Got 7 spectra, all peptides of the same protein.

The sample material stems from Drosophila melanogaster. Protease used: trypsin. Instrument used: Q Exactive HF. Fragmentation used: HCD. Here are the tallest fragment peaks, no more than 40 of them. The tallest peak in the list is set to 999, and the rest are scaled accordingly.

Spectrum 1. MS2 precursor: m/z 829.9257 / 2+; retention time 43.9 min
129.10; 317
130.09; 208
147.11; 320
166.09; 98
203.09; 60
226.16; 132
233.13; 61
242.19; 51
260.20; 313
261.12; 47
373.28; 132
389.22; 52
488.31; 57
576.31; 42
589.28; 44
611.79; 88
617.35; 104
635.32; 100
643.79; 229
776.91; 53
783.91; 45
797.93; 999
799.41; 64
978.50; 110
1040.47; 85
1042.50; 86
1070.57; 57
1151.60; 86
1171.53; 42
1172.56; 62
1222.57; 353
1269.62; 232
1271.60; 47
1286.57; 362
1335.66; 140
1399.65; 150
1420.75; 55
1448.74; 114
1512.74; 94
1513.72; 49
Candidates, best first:
1. VM[Oxidation]GERPIQDEDILK	99%
Peak identities:
- 129.10: y1-H2O
- 130.09: y1-NH3
- 147.11: y1
- 242.19: y2-H2O
- 260.20: y2
- 373.28: y3
- 488.31: y4
- 589.28: b5
- 617.35: y5
- 643.79: b11++
- 797.93: precursor-CH4SO++
- 799.41: b7
- 978.50: b9-CH4SO
- 1042.50: b9
- 1070.57: y9
- 1171.53: b10
- 1222.57: b11-CH4SO
- 1286.57: b11
- 1335.66: b12-CH4SO
- 1399.65: b12
- 1448.74: b13-CH4SO
- 1512.74: b13

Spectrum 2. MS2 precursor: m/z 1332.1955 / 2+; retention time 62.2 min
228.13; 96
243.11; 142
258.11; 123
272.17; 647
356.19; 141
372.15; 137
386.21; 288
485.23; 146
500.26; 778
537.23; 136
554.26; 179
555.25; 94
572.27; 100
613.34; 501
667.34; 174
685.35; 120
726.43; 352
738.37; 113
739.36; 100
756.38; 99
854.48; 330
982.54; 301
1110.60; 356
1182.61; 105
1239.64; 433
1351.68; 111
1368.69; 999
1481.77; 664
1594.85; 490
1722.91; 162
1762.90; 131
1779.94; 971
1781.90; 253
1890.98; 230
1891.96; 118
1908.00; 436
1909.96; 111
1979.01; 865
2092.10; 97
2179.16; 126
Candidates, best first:
1. LNQESIAQGQLIEEQQQLINNPR	99%
Peak identities:
- 228.13: b2
- 243.11: internal-NQ
- 258.11: internal-QE
- 272.17: y2
- 356.19: b3
- 372.15: internal-NQE
- 386.21: y3
- 485.23: b4
- 500.26: y4
- 554.26: b5-H2O
- 572.27: b5
- 613.34: y5
- 667.34: b6-H2O
- 685.35: b6
- 726.43: y6
- 738.37: b7-H2O
- 739.36: b7-NH3
- 854.48: y7
- 982.54: y8
- 1110.60: y9
- 1182.61: b11
- 1239.64: y10
- 1368.69: y11
- 1481.77: y12
- 1594.85: y13
- 1722.91: y14
- 1762.90: y15-NH3
- 1779.94: y15
- 1908.00: y16
- 1979.01: y17
- 2179.16: y19

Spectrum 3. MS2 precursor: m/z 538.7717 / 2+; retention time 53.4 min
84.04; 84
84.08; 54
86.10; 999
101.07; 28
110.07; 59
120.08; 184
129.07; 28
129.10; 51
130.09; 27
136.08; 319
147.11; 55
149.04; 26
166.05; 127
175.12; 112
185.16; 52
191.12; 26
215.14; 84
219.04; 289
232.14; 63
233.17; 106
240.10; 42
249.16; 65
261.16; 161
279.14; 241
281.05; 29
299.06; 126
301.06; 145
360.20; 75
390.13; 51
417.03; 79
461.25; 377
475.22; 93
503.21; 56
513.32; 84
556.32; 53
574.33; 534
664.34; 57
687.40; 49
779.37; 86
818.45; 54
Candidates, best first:
1. [Gln->pyro-Glu]-QDYILTQGR	99%
Peak identities:
- 84.04: a1
- 86.10: imm. L/I
- 101.07: imm. Q
- 136.08: imm. Y
- 175.12: y1
- 215.14: internal-LT
- 232.14: y2
- 360.20: y3
- 390.13: b3
- 461.25: y4
- 475.22: a4
- 503.21: b4
- 556.32: y5-H2O
- 574.33: y5

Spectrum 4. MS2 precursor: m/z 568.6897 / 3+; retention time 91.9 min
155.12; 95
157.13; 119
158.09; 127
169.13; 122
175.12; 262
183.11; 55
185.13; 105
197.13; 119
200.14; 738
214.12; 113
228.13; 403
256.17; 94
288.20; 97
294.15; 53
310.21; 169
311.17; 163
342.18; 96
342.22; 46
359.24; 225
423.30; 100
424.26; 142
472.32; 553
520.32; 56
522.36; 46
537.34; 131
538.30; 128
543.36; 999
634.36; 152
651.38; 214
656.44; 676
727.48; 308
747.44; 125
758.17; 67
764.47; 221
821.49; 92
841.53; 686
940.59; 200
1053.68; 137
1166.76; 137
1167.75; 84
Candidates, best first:
1. NINPVLLVNALALAIR	99%
Peak identities:
- 157.13: internal-AL-CO
- 158.09: y1-NH3
- 169.13: internal-PV-CO
- 175.12: y1
- 185.13: internal-AL
- 197.13: internal-PV
- 200.14: a2
- 214.12: internal-VN
- 228.13: b2
- 256.17: internal-ALA
- 288.20: y2
- 310.21: internal-PVL
- 311.17: internal-NPV
- 342.18: b3
- 342.22: y3-NH3
- 359.24: y3
- 423.30: internal-PVLL
- 424.26: internal-INPV
- 472.32: y4
- 522.36: internal-PVLLV
- 538.30: b5
- 543.36: y5
- 634.36: b6-NH3
- 651.38: b6
- 656.44: y6
- 727.48: y7
- 747.44: b7-NH3
- 764.47: b7
- 841.53: y8
- 940.59: y9
- 1053.68: y10
- 1166.76: y11

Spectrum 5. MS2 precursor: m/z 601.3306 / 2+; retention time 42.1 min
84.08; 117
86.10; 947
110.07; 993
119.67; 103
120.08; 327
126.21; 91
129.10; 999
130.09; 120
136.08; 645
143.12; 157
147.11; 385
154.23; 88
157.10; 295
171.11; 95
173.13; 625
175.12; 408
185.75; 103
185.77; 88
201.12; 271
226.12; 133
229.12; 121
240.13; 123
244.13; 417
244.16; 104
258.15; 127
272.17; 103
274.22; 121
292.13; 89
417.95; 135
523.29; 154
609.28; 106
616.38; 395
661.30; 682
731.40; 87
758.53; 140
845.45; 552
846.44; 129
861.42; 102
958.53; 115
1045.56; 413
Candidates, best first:
1. GVSINDVRVDK	99%
Peak identities:
- 84.08: imm. K-NH3
- 86.10: imm. L/I
- 129.10: a2
- 130.09: y1-NH3
- 147.11: y1
- 157.10: b2
- 173.13: internal-SI-CO
- 201.12: internal-SI
- 226.12: b3-H2O
- 244.13: b3
- 523.29: y9++
- 616.38: y5
- 731.40: y6
- 845.45: y7
- 958.53: y8
- 1045.56: y9

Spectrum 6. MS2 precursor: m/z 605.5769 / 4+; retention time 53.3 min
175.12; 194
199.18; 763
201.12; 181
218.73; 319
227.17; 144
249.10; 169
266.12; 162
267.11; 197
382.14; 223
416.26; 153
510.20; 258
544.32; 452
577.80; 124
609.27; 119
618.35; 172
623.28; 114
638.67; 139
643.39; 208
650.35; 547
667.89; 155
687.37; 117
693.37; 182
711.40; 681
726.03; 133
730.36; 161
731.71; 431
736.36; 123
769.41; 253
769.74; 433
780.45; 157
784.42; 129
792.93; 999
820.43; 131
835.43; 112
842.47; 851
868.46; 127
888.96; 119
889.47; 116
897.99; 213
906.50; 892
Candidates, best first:
1. LLDEHQVYSVGRLEHVQQLR	99%
Peak identities:
- 175.12: y1
- 199.18: a2
- 227.17: b2
- 249.10: internal-EH-H2O
- 266.12: internal-HQ
- 267.11: internal-EH
- 382.14: internal-DEH
- 416.26: y3
- 510.20: internal-DEHQ
- 544.32: y4
- 618.35: y10++
- 643.39: y5
- 650.35: y16+++
- 667.89: y11++
- 693.37: y17+++
- 711.40: y12++
- 731.71: y18+++
- 736.36: b6
- 769.41: y19+++
- 769.74: y19+++ M+1
- 780.45: y6
- 784.42: y13-NH3++
- 792.93: y13++
- 820.43: b14++
- 835.43: b7
- 842.47: y14++
- 888.96: b15++
- 897.99: y15-NH3++
- 906.50: y15++

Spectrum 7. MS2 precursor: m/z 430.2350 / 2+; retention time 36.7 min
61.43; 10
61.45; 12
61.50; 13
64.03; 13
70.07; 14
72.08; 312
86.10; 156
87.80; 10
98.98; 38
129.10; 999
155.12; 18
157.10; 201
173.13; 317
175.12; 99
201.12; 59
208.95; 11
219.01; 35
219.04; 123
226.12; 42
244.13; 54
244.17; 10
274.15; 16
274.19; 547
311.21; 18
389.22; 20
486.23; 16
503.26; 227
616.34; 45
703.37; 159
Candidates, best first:
1. GVSINDVR	99%
Peak identities:
- 72.08: imm. V
- 86.10: imm. L/I
- 129.10: a2
- 157.10: b2
- 173.13: internal-SI-CO
- 175.12: y1
- 201.12: internal-SI
- 226.12: b3-H2O
- 244.13: b3
- 274.19: y2
- 389.22: y3
- 486.23: y4-NH3
- 503.26: y4
- 616.34: y5
- 703.37: y6

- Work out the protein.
  Fat-body protein 1 (Fbp1, Q04691).

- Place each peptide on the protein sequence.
  LLDEHQVYSVGRLEHVQQLR (94-113), NINPVLLVNALALAIR (138-153), QDYILTQGR (465-473), VMGERPIQDEDILK (533-546), LNQESIAQGQLIEEQQQLINNPR (629-651), GVSINDVR (790-797), GVSINDVRVDK (790-800).

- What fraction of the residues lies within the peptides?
  Coverage 9% (93/1029 residues).